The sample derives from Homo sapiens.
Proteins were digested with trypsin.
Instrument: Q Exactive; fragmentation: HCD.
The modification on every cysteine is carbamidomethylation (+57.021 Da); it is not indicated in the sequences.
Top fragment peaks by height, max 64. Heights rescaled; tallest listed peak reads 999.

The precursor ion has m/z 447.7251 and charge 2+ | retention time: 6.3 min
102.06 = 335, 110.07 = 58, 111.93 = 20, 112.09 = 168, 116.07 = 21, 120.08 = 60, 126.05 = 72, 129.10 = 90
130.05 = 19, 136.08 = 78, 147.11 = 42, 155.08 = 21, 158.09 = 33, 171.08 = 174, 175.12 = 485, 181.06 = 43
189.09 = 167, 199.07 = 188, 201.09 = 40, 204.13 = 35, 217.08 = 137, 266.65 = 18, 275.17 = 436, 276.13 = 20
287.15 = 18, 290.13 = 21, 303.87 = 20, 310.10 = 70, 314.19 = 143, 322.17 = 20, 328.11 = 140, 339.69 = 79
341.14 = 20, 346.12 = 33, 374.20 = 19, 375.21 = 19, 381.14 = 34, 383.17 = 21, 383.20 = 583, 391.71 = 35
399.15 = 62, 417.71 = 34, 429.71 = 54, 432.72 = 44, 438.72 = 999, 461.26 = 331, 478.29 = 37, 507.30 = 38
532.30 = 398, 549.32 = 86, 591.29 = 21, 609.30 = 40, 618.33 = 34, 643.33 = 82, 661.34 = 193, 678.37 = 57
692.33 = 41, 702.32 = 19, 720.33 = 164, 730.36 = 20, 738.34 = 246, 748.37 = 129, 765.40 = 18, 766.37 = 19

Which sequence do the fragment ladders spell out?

Precursor m/z = 447.7251, charge = 2+, neutral mass = 893.436 Da.

y ladder, read from the C-terminal end, beginning with water plus a proton (19.018):
y1 175.12: +156.10 = R
y3 478.29: +303.17 = a gap consistent with F + R
y4 549.32: +71.03 = A
y5 678.37: +129.05 = E
y6 765.40: +87.03 = S
Remainder from the last y ion to MH+: 129.04 = E

The b series goes from the N-terminus, and its starting value is a proton (1.007):
b2 217.08: +216.07 = a gap consistent with D + T, or E + S
b3 346.12: +129.04 = E
b? 720.33: +374.21 = a gap, not read here
Last b ion to whole peptide (MH+, less water): 156.10 = R

Together the steps give ESEA(303.17 Da)R, with each open stretch written as its mass.

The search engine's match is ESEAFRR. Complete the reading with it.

Gap 303.17 -> FR (303.170)
The peptide's calculated mass is 893.436 Da.

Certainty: 99%
Ion assignments:
ion	m/z
parent-H2O++	438.72
y6++	383.20
y1	175.12
y4++	275.17
y4-NH3	532.30
a1	102.06
y3-NH3	461.26
y5-NH3	661.34
b2-H2O	199.07
R-NH3 immonium	112.09
a2	189.09
b6	720.33
y2-NH3	314.19
b3-H2O	328.11
b2	217.08
y6-NH3	748.37
y4	549.32
y5++	339.69
b4-H2O	399.15
F immonium	120.08
y5	678.37
a6	692.33
internal EA	201.09
y3	478.29
b3	346.12
y1-NH3	158.09
internal AFR	375.21
y6-H2O++	374.20
b6-H2O	702.32
y4-NH3++	266.65
y6	765.40